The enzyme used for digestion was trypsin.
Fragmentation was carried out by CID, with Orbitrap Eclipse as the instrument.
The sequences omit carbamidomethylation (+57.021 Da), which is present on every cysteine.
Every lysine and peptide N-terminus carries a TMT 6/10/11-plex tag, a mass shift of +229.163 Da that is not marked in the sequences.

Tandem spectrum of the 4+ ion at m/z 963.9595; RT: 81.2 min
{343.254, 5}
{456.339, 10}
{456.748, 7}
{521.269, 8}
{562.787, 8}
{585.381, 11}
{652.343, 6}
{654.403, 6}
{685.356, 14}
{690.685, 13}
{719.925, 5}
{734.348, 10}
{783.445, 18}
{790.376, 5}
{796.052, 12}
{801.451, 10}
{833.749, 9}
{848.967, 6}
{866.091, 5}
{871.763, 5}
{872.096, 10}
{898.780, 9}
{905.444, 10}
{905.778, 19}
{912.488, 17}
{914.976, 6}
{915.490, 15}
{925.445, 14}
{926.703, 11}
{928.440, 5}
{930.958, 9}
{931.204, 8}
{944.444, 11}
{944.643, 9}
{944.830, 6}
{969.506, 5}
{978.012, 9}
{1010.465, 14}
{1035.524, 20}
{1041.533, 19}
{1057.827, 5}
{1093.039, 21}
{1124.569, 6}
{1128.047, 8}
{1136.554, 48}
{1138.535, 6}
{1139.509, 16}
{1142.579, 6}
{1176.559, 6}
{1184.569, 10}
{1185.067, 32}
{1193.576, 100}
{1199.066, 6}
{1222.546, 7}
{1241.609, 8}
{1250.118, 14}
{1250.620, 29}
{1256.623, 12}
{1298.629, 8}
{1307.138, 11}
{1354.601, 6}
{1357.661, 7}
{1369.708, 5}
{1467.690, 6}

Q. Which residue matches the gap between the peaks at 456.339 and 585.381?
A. The gap is 129.042, which matches glutamate (E), residue mass 129.043.

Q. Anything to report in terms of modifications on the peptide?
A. Yes. Mods: phosphorylation on S4.

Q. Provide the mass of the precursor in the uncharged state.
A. (m/z − 1.00728) × 4 = 3851.809 Da.

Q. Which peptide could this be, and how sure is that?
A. IIES(ph)EEETNINSDDEEEEEEYQRKK
Match probability: 0.99

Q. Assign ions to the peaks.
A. b1 (343.25), b2 (456.34), b3 (585.38), y11^3 (652.34), b4-H3PO4 (654.40), y12^3 (690.69), y7^2 (719.93), b5-H3PO4 (783.45), y15^3 (796.05), y16^3 (833.75), y9^2 (848.97), y17^3 (871.76), y17^3 13C (872.10), y18^3 (905.44), y18^3 13C (905.78), b6-H3PO4 (912.49), y11-NH3^2 (969.51), y11^2 (978.01), b6 (1010.47), y12^2 (1035.52), b7-H3PO4 (1041.53), y13^2 (1093.04), y14-NH3^2 (1128.05), y14^2 (1136.55), b7 (1139.51), b8-H3PO4 (1142.58), y15-H2O^2 (1184.57), y15-NH3^2 (1185.07), y15^2 (1193.58), b8-H2O (1222.55), y16-NH3^2 (1241.61), y16^2 (1250.12), y16^2 13C (1250.62), b9-H3PO4 (1256.62), y17-NH3^2 (1298.63), y17^2 (1307.14), b9 (1354.60), y18^2 (1357.66), b10-H3PO4 (1369.71), b10 (1467.69)

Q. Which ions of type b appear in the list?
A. b1, b2, b3, b6, b7, b9 and b10.